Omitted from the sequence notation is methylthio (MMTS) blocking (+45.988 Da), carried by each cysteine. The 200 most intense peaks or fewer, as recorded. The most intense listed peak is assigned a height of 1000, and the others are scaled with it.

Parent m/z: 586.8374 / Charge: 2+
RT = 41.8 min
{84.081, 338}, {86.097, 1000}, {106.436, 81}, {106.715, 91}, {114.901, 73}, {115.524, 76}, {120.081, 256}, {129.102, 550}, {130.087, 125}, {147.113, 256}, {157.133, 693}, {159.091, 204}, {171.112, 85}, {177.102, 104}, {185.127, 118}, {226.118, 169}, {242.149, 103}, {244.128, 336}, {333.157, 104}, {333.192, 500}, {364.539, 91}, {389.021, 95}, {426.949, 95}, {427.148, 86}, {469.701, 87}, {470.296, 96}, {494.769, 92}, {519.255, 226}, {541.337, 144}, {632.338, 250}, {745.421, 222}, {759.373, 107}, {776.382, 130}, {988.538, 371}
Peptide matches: {"AIDKIIGEWK": "near certain, 99%"}
Modifications: none; Calculated monoisotopic mass: 1171.6601 Da; Intensity explained: 76%; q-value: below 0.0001; From protein: Myosin heavy chain, muscle-like (LOC103512418, A0A3Q0IZQ4)
Fragment ions: y1+ 147.113, y2+ 333.192, y4+ 519.255, y5+ 632.338, y6+ 745.421, y8+ 988.538, y8++ 494.769, b2+ 185.127, b5+ 541.337, y1-H2O+ 129.102, y1-NH3+ 130.087, a2+ 157.133, int(IG) 171.112, int(DK) 244.128, int(IDKI) 470.296, imm(K-NH3) 84.081, imm(L/I) 86.097, imm(W) 159.091

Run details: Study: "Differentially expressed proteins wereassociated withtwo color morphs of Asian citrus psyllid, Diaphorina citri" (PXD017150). This sample is of Diaphorina citri origin. Enzyme: trypsin. Measurements were performed with Q Exactive as the instrument.